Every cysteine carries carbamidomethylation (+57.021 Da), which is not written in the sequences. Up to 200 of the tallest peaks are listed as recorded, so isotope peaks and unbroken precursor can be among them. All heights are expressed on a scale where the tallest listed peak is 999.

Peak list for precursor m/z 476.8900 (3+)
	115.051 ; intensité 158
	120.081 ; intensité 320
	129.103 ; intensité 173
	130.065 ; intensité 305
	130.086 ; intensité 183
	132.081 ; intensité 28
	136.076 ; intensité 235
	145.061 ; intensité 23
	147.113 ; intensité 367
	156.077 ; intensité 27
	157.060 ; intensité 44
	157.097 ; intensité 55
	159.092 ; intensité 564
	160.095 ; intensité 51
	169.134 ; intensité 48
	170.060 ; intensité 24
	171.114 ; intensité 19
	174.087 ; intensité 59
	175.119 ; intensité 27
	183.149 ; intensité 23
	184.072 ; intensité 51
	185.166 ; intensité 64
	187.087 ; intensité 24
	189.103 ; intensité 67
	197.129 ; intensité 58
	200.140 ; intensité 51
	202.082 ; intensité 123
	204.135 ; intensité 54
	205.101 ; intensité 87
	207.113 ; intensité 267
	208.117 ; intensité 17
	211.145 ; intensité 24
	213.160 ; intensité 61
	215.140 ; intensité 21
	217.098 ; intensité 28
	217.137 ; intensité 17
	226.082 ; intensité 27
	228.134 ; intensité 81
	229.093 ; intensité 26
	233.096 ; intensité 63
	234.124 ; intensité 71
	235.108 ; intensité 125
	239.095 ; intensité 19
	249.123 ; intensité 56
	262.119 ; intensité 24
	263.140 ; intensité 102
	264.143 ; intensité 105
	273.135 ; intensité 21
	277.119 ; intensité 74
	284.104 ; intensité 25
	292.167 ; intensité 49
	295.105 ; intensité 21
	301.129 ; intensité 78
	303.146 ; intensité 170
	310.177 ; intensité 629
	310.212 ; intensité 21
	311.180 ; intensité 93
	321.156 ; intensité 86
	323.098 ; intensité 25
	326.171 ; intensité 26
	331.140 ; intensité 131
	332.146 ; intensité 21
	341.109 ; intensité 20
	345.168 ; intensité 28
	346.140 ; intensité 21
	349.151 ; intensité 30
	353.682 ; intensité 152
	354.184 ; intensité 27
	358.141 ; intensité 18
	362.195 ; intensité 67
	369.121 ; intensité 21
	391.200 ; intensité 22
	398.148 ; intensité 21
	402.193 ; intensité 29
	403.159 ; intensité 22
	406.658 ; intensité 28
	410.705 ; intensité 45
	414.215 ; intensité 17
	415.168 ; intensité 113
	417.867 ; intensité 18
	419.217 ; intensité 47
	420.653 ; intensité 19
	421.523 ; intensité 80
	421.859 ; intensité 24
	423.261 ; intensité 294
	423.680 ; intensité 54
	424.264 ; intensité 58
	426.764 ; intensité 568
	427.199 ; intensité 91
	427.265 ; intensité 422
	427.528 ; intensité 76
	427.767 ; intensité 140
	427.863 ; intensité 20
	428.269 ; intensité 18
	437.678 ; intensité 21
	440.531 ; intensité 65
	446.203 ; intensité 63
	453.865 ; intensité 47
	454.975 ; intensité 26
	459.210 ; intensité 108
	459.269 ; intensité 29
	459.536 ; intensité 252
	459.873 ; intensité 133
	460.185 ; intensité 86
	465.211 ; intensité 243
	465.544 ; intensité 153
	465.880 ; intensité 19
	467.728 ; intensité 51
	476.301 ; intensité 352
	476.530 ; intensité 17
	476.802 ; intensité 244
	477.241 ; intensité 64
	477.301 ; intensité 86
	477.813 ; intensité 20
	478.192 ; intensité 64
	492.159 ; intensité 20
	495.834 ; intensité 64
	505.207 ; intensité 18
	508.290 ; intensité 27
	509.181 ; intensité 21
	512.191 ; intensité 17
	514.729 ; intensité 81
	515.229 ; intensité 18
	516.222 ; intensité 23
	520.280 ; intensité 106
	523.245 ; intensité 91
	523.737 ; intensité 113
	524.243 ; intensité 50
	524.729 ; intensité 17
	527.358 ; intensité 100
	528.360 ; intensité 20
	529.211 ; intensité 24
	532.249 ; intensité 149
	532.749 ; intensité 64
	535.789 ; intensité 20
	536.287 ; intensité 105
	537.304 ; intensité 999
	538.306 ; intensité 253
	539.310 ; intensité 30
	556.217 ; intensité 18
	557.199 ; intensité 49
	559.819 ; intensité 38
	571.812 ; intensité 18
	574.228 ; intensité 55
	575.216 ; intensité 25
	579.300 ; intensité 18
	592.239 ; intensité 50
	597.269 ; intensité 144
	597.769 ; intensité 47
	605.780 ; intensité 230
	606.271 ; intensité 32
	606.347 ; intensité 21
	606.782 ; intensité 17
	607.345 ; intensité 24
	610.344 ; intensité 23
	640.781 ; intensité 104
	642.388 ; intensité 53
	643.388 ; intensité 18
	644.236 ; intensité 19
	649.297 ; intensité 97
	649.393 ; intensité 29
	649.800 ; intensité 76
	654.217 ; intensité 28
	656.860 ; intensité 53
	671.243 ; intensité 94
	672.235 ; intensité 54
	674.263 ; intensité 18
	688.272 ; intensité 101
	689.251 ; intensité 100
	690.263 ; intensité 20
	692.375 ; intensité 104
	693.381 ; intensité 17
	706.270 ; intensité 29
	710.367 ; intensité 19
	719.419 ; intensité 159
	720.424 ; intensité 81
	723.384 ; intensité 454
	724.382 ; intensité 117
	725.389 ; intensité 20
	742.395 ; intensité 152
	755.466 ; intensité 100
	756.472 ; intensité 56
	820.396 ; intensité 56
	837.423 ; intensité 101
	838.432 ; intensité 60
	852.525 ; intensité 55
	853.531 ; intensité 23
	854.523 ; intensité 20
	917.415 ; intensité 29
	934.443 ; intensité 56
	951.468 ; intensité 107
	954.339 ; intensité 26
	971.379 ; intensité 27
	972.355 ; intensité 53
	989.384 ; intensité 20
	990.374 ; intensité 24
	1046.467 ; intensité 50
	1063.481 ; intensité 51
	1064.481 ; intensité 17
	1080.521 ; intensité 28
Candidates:
  GGSFENNWNIYK 0.99
Modified residues: none | Elemental formula: C65H89N17O20 | Calculated mass: 1427.6470 Da | Error: +0.8 ppm | Intensity explained: 51% | From protein: ATP-dependent 6-phosphofructokinase, liver type (PFKL, P17858) | Species: Homo sapiens | Precursor neutral mass: 1427.648 Da
Peaks accounted for:
mz,ion
115.051,b2
120.081,F immonium
129.103,y1-H2O
130.086,y1-NH3
136.076,Y immonium
145.061,internal GS
147.113,y1
159.092,W immonium
160.095,W immonium+i
174.087,a3
184.072,b3-H2O
200.140,internal NI-CO
202.082,b3
207.113,internal SF-CO
208.117,internal SF-CO+i
217.098,internal SF-H2O
228.134,internal NI
229.093,internal NN
235.108,internal SF
249.123,internal FE-CO
273.135,internal NW-CO
277.119,internal FE
292.167,y2-H2O
301.129,internal NW
310.177,y2
311.180,y2+i
321.156,a4
331.140,b4-H2O
332.146,b4-H2O+i
349.151,b4
353.682,y5-NH3^2
354.184,y5-NH3^2+i
362.195,y5^2
391.200,internal NIY
410.705,y6-NH3^2
414.215,internal WNI
419.217,y6^2
423.261,y3
424.264,y3+i
460.185,b5-H2O
467.728,y7-NH3^2
478.192,internal SFEN
505.207,internal FENN
520.280,y4-NH3
532.249,y8-NH3^2
532.749,y8-NH3^2+i
537.304,y4
538.306,y4+i
539.310,y4+2i
574.228,b6-H2O
575.216,b6-NH3
592.239,b6
605.780,y9-NH3^2
649.297,y10-NH3^2
649.800,y10-NH3^2+i
688.272,b7-H2O
689.251,b7-NH3
723.384,y5
724.382,y5+i
725.389,y5+2i
820.396,y6-NH3
837.423,y6
838.432,y6+i
934.443,y7-NH3
951.468,y7
989.384,b9-NH3
1063.481,y8-NH3
1064.481,y8-NH3+i
1080.521,y8

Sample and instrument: organism=Homo sapiens. Proteins were subjected to digestion with trypsin. The fragmentation method was HCD.